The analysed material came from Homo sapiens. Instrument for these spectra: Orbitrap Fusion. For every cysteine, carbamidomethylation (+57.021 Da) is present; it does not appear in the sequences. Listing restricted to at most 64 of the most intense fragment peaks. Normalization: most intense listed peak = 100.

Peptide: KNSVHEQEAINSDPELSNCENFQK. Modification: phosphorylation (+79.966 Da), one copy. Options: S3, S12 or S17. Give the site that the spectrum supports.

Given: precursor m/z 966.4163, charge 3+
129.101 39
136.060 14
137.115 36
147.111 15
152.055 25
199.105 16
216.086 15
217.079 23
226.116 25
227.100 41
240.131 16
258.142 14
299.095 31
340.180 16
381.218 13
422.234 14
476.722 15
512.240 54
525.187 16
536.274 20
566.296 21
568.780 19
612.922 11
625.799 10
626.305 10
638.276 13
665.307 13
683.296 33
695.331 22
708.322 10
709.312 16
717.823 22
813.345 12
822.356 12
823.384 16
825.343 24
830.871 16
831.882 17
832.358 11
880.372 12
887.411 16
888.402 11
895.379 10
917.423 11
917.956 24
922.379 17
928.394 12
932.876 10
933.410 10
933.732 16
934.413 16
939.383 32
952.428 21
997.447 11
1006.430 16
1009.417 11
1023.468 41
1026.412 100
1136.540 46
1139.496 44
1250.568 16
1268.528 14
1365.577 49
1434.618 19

S12 bears the modification, and the peptide is KNSVHEQEAINS[Phospho]DPELSNCENFQK. What is seen for y8 at 1026.412, y9 at 1139.496 and y11 at 1365.577 fits S12 and does not fit S17. The signal assigned to b9++ at 512.240, b9 at 1023.468 and b10 at 1136.540 is compatible with S12 and not with S3.

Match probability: 99%
Peak annotations:
| m/z | ion |
|---|---|
| 129.101 | y1-H2O |
| 147.111 | y1 |
| 199.105 | internal PE-CO |
| 226.116 | b2-NH3 |
| 227.100 | internal PE |
| 258.142 | y2-NH3 |
| 340.180 | internal PEL |
| 422.234 | y3 |
| 476.722 | b8++ |
| 512.240 | b9++ |
| 536.274 | y4 |
| 566.296 | b5 |
| 568.780 | b10++ |
| 625.799 | b11++ |
| 626.305 | b11++ isotope |
| 665.307 | y5 |
| 683.296 | y11++ |
| 695.331 | b6 |
| 709.312 | b12++ |
| 717.823 | b13-H3PO4++ |
| 823.384 | b7 |
| 825.343 | y6 |
| 830.871 | b15-H3PO4++ |
| 832.358 | y14-H3PO4++ |
| 887.411 | b16-H3PO4++ |
| 922.379 | y7-NH3 |
| 933.732 | precursor-H3PO4+++ |
| 934.413 | b8-H2O |
| 939.383 | y7 |
| 952.428 | b8 |
| 1006.430 | b9-NH3 |
| 1023.468 | b9 |
| 1026.412 | y8 |
| 1136.540 | b10 |
| 1139.496 | y9 |
| 1250.568 | b11 |
| 1268.528 | y10 |
| 1365.577 | y11 |
| 1434.618 | b13-H3PO4 |